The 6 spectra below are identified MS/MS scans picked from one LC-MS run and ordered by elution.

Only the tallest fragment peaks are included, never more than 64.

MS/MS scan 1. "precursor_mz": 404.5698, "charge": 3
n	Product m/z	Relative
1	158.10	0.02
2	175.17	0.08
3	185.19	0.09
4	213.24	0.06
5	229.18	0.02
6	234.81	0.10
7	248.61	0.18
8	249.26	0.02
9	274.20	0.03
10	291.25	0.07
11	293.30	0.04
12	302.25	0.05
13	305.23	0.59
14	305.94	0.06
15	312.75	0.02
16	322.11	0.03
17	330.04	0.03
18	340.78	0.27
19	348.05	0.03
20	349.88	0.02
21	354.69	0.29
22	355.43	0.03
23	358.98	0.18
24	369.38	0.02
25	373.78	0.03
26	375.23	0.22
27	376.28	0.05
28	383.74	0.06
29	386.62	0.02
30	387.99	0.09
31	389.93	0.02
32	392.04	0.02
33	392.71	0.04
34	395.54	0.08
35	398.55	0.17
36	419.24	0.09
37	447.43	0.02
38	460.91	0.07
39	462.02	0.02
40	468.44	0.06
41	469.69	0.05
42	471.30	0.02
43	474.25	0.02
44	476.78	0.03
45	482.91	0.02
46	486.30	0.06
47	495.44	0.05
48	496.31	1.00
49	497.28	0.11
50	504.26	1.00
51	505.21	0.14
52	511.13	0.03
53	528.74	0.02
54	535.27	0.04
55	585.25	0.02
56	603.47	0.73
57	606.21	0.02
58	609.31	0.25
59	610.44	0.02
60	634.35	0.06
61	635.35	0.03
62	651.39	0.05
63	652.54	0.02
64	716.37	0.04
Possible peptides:
#1 [+229.1629]-EHLVETVR (99%)
Chemical formula: C50[13C]4H91N14[15N]O16
Monoisotopic mass: 1210.6873 Da
Mass error: +0.2 ppm
Bond coverage: 6 of 7
Fragment annotation: 158.10: y1-NH3 | 175.17: y1 | 248.61: b2++ | 274.20: y2 | 302.25: y5++ | 305.23: b3++ | 354.69: b4++ | 358.98: y6++ | 375.23: y3 | 376.28: y3 isotope | 398.55: precursor-H2O+++ | 419.24: b5++ | 496.31: b2 | 497.28: b2 isotope | 504.26: y4 | 505.21: y4 isotope | 603.47: y5 | 609.31: b3 | 610.44: b3 isotope | 716.37: y6

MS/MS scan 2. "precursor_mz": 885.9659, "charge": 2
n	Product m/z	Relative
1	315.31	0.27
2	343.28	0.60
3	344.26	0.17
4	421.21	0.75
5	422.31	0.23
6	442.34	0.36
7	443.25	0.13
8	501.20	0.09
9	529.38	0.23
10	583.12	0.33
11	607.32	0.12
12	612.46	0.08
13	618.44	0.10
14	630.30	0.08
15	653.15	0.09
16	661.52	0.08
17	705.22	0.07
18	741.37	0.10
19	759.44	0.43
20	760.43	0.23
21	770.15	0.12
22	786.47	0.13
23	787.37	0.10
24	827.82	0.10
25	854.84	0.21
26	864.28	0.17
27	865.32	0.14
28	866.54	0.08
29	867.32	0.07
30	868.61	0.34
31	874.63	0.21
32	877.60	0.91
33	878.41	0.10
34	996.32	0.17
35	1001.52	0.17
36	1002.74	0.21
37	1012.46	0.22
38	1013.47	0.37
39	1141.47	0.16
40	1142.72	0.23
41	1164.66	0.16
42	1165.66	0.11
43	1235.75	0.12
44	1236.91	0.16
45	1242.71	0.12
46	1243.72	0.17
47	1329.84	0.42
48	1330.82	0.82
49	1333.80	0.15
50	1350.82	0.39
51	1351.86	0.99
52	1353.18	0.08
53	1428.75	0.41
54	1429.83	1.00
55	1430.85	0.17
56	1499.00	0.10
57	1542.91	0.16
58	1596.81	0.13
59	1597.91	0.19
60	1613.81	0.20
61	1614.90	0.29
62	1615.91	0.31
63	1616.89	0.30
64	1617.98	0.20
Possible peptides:
#1 [+229.1629]-IVSTEQNYADFVR (99%)
Chemical formula: C76[13C]4H124N19[15N]O25
Monoisotopic mass: 1769.9151 Da
Mass error: +1.2 ppm
Bond coverage: 10 of 12
Fragment annotation: 315.31: a1 | 343.28: b1 | 421.21: y3 | 422.31: y3 isotope | 442.34: b2 | 443.25: b2 isotope | 529.38: b3 | 607.32: y5 | 612.46: b4-H2O | 630.30: b4 | 741.37: b5-H2O | 759.44: b5 | 760.43: b5 isotope | 1001.52: b7 | 1012.46: y8 | 1141.47: y9 | 1164.66: b8 | 1165.66: b8 isotope | 1235.75: b9 | 1242.71: y10 | 1329.84: y11 | 1350.82: b10 | 1428.75: y12 | 1596.81: b12

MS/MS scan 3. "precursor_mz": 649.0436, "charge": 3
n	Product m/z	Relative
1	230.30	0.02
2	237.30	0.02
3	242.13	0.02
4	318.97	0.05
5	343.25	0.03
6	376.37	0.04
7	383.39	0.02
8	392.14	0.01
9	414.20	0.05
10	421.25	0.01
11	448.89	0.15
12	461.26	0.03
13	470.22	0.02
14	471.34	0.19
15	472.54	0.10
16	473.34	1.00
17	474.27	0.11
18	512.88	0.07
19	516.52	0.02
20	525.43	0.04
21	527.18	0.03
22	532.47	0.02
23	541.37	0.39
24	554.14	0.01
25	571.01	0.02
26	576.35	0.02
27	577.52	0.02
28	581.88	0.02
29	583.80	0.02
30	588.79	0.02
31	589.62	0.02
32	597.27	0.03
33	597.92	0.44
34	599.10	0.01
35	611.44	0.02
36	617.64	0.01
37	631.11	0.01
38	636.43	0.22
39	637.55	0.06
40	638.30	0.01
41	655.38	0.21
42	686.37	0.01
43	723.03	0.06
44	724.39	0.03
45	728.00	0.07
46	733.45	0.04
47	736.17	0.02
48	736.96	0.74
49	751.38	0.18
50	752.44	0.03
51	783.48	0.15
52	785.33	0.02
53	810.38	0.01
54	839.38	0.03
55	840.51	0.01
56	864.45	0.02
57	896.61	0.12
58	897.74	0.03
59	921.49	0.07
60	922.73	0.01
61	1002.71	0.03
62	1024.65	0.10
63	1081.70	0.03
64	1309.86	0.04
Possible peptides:
#1 [+229.1629]-IQPSQIQGLDYPK[+229.1629] (99%)
Chemical formula: C83[13C]8H147N19[15N]2O25
Monoisotopic mass: 1944.1086 Da
Mass error: +0.2 ppm
Bond coverage: 10 of 12
Fragment annotation: 318.97: y3++ | 343.25: b1 | 448.89: b6++ | 461.26: y6++ | 471.34: b2 | 473.34: y2 | 474.27: y2 isotope | 512.88: b7++ | 525.43: y7++ | 532.47: b8-H2O++ | 541.37: b8++ | 581.88: y8++ | 597.92: b9++ | 636.43: y3 | 637.55: y3 isotope | 655.38: b4 | 728.00: b11-H2O++ | 733.45: y4-H2O | 736.96: b11++ | 751.38: y4 | 752.44: y4 isotope | 783.48: b5 | 864.45: y5 | 896.61: b6 | 897.74: b6 isotope | 921.49: y6 | 1024.65: b7 | 1081.70: b8 | 1309.86: b10

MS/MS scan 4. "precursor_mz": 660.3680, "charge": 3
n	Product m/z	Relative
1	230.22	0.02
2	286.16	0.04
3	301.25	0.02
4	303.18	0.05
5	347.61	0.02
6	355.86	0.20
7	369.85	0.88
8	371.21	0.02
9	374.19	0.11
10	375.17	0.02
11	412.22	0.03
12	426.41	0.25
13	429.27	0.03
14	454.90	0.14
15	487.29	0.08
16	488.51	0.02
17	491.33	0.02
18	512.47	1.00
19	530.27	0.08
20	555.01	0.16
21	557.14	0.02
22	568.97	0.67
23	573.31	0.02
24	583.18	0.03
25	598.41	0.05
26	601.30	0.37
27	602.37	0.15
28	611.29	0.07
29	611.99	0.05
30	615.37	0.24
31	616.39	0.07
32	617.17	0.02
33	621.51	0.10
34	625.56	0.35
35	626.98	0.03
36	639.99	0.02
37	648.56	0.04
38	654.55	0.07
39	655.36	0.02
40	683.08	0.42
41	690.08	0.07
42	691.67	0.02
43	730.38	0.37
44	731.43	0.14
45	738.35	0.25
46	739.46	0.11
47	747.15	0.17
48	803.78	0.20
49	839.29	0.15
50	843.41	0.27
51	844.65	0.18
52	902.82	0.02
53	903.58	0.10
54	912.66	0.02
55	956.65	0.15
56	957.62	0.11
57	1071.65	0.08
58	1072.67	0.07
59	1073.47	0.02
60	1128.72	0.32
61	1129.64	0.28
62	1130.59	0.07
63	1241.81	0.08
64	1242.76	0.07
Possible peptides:
#1 [+229.1629]-AQTAHIGDLIDQLAQR (99%)
Chemical formula: C82[13C]4H144N25[15N]O27
Monoisotopic mass: 1978.0799 Da
Mass error: +1.2 ppm
Bond coverage: 14 of 15
Fragment annotation: 286.16: y2-NH3 | 301.25: b1 | 303.18: y2 | 369.85: b5++ | 374.19: y3 | 375.17: y3 isotope | 412.22: b2-NH3 | 426.41: b6++ | 429.27: b2 | 454.90: b7++ | 487.29: y4 | 512.47: b8++ | 530.27: b3 | 568.97: b9++ | 573.31: a4 | 598.41: y5-NH3 | 601.30: b4 | 602.37: b4 isotope | 615.37: y5 | 616.39: y5 isotope | 621.51: y11++ | 625.56: b10++ | 654.55: precursor-H2O+++ | 683.08: b11++ | 690.08: y12++ | 730.38: y6 | 731.43: y6 isotope | 738.35: b5 | 739.46: b5 isotope | 747.15: b12++ | 803.78: b13++ | 839.29: b14++ | 843.41: y7 | 956.65: y8 | 957.62: y8 isotope | 1071.65: y9 | 1128.72: y10 | 1129.64: y10 isotope | 1241.81: y11 | 1242.76: y11 isotope

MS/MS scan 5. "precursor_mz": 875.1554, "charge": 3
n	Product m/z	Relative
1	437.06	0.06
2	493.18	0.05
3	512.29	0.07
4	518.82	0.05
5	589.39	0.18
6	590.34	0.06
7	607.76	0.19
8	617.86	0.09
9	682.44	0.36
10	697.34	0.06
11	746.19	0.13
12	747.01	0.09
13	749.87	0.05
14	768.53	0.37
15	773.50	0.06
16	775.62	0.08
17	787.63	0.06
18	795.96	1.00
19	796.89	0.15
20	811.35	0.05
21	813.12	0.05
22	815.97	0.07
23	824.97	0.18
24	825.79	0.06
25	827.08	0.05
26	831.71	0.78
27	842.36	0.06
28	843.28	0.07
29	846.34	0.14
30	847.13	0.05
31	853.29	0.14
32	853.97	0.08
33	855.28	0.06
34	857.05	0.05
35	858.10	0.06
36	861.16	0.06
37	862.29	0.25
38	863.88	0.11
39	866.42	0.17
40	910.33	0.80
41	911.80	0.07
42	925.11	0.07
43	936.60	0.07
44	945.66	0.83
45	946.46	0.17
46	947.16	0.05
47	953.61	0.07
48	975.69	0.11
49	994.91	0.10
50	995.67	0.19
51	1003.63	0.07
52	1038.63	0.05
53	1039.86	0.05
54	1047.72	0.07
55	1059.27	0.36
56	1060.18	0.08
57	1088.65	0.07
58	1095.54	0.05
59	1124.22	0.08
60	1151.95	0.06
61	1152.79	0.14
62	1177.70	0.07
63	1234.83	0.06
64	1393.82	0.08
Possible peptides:
#1 [+229.1629]-GK[+229.1629]EVIYGSNELLSPNEFLR (90%)
Chemical formula: C113[13C]8H193N27[15N]2O35
Monoisotopic mass: 2622.4423 Da
Mass error: +0.8 ppm
Bond coverage: 5 of 18
Fragment annotation: 768.53: b10++ | 773.50: b3 | 824.97: b11++ | 862.29: y7 | 925.11: b13++ | 975.69: y8 | 1088.65: y9

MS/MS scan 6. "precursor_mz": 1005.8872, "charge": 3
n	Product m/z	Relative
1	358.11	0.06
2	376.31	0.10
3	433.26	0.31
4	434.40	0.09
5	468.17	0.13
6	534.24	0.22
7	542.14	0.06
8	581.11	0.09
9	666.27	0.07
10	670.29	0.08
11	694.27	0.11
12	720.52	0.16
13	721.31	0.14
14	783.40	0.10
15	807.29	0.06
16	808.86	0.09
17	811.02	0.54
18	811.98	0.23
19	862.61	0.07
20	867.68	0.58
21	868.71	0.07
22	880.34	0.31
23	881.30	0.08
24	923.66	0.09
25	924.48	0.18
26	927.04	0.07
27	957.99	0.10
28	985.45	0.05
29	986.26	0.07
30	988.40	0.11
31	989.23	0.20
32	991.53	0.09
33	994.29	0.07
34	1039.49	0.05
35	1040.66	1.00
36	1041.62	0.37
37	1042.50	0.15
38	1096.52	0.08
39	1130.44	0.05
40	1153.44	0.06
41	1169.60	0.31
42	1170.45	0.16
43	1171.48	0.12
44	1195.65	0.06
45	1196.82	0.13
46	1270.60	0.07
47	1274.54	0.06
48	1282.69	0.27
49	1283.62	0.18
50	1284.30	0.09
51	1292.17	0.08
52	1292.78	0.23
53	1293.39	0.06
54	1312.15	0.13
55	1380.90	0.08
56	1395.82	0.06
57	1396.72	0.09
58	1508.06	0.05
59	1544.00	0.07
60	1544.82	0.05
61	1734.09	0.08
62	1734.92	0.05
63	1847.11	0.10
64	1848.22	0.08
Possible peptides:
#1 [+229.1629]-QLAQLSGIPLEQLILC[+57.0215]EC[+57.0215]WTGK[+229.1629] (99%)
Chemical formula: C129[13C]8H225N31[15N]2O38S2
Monoisotopic mass: 3014.6339 Da
Mass error: +2.0 ppm
Bond coverage: 14 of 21
Fragment annotation: 358.11: b1 | 376.31: y1 | 433.26: y2 | 434.40: y2 isotope | 534.24: y3 | 542.14: b3 | 670.29: b4 | 720.52: y4 | 783.40: b5 | 811.02: b13++ | 862.61: y5-H2O | 867.68: b14++ | 880.34: y5 | 881.30: y5 isotope | 924.48: b15++ | 988.40: y14++ | 991.53: y6-H2O | 1040.66: b8 | 1041.62: b8 isotope | 1169.60: y7 | 1170.45: y7 isotope | 1282.69: y8 | 1283.62: y8 isotope | 1292.17: b20++ | 1395.82: y9 | 1508.06: b12 | 1734.09: b14 | 1734.92: b14 isotope | 1847.11: b15 | 1848.22: b15 isotope

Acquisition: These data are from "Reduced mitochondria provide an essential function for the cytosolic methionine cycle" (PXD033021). The sample comes from Paratrimastix pyriformis. The proteins were cleaved with trypsin. Instrument used: Orbitrap Fusion. Fragmentation used: CID. Fragment m/z values are accurate only to about 0.5.